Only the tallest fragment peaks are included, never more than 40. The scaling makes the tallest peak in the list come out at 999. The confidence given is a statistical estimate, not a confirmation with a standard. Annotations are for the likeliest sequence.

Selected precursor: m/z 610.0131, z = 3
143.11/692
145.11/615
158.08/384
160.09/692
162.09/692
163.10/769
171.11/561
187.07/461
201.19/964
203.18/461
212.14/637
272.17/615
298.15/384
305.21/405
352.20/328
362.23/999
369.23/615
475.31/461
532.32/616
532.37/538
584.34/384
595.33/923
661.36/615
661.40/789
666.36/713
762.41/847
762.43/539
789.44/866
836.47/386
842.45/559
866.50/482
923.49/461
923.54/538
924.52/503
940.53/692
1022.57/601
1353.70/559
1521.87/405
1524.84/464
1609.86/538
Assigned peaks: 272.17 -> y2; 369.23 -> y3; 940.53 -> y9; 584.34 -> y11++; 1353.70 -> y13; 362.23 -> b1; 475.31 -> b2; 661.36 -> b4; 789.44 -> b5; 352.20 -> y3-NH3; 595.33 -> y5-NH3; 666.36 -> y6-NH3; 923.49 -> y9-NH3; 1022.57 -> y10-NH3
Candidates, best first:
#1 [iTRAQ8plex]-GLGEQVGTVASRPPR (high, 99%)
Monoisotopic mass: 1827.0269 Da
Error: -5.2 ppm
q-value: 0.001
Protein: LRR binding FLII interacting protein 1 (LRRFIP1, A0ABI7WZS2)
Location: 709-723
Organism: Felis catus
Order not fixed by the main ion series: G3-E4, G7-R12, P14-R15

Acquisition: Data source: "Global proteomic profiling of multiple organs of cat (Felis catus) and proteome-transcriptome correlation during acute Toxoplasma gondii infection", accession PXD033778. Species of origin: Felis catus. The protein sample was treated with trypsin for digestion. Spectrometer: TripleTOF 5600.